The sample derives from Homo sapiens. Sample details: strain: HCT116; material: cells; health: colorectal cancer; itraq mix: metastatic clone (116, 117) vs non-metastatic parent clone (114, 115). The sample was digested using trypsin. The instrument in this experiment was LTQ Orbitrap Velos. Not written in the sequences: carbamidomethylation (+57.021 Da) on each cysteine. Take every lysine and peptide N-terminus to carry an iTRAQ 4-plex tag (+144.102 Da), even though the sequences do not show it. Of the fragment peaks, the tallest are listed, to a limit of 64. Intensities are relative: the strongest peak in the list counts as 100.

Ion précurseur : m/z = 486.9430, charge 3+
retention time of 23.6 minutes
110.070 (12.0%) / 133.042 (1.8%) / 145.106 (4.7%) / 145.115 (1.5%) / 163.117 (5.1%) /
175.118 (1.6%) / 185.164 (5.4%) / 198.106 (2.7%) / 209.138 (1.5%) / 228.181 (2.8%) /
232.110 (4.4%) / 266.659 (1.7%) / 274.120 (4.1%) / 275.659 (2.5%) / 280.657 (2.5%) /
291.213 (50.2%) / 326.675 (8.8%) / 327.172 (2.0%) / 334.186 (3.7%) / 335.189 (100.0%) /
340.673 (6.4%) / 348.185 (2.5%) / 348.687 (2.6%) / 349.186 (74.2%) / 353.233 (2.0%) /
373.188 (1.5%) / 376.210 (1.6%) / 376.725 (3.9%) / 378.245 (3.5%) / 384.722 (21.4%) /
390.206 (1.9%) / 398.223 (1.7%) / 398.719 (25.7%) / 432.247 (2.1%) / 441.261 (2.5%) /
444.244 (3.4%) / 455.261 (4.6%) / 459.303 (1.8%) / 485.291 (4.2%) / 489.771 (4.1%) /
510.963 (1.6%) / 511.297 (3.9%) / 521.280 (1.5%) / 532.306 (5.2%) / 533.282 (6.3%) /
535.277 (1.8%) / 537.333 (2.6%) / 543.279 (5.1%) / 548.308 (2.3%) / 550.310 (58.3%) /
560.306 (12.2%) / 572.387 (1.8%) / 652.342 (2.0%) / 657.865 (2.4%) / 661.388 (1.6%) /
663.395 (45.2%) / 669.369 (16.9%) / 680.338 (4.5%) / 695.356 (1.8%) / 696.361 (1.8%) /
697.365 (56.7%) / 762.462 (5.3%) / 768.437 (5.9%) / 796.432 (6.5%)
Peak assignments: 291.213: y1+ +K | 550.310: y3+ +CV | 275.659: y3++ | 663.395: y4+ +I | 762.462: y5+ +V | 432.247: b2+ +RM | 560.306: b3+ +Q | 280.657: b3++ | 697.365: b4+ +H | 349.186: b4++ | 796.432: b5+ +V | 398.719: b5++ | 455.261: b6++ +I | 535.277: b7++ +C | 533.282: y3-NH3+ | 543.279: b3-NH3+ | 680.338: b4-NH3+ | 340.673: b4-NH3++ | 390.206: b5-NH3++ | 532.306: a3+ | 669.369: a4+ | 768.437: a5+ | 274.120: int(IC) | 373.188: int(VIC) | 110.070: imm H | 133.042: imm C(cam) | 145.106: whole tag
Possible sequences:
#1 RMQHVICVK [very strong, 99%]
Modified residues: only the fixed ones
Formula: C57[13C]6H111N19[15N]2O14S2
Precursor mass error: -9.0 ppm
Backbone bonds with an ion: 7 of 8
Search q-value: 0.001
Protein match: DDB1- and CUL4-associated factor 13 (DCAF13, Q9NV06)
Protein's organism: Homo sapiens